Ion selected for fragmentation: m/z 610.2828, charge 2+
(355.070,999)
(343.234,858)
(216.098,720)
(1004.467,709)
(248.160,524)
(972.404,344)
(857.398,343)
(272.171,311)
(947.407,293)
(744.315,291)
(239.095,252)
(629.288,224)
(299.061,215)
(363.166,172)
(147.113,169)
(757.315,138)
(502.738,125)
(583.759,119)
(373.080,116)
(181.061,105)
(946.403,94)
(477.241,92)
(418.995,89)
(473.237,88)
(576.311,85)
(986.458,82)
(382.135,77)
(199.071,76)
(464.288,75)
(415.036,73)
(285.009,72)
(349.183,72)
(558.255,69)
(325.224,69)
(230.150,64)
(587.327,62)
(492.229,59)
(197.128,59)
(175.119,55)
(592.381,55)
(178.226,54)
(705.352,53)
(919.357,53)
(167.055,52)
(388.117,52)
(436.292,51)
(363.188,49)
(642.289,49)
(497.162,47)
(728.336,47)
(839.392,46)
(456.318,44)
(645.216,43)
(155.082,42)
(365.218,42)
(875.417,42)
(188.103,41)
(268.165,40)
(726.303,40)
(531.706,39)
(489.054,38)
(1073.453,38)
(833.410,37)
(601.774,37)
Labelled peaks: 216.098 (b2); 1004.467 (y8); 248.160 (y2); 972.404 (b8); 857.398 (y7); 744.315 (y6); 629.288 (y5); 363.166 (b3); 147.113 (y1); 502.738 (y8++); 986.458 (y8-H2O); 382.135 (internal DHE); 199.071 (b2-NH3); 558.255 (y9-NH3++); 230.150 (y2-H2O); 492.229 (y4); 363.188 (y3); 497.162 (internal DHED); 728.336 (b6); 839.392 (y7-H2O); 188.103 (a2); 726.303 (y6-H2O); 1073.453 (b9); 601.774 (prec-NH3++)
Call: SQFLDHEDTK, 99%
Formula: C52H78N14O20
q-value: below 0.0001
Neutral mass: 1218.551 Da
Order taken from the database: S1-Q2

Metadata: The sample was sourced from Mus musculus. The sample: strain: TSGFP trophoblast stem cell line; material: trophoblast stem cells; genotype: Tbl1x-3xFlag overexpression; treatment: PD0325901; dose: 3 µM; extract: anti-FLAG co-immunoprecipitation of nuclear extract, on-bead digest; method: Orbitrap Fusion Lumos. Proteolysis: trypsin. Precursor fragmentation: HCD.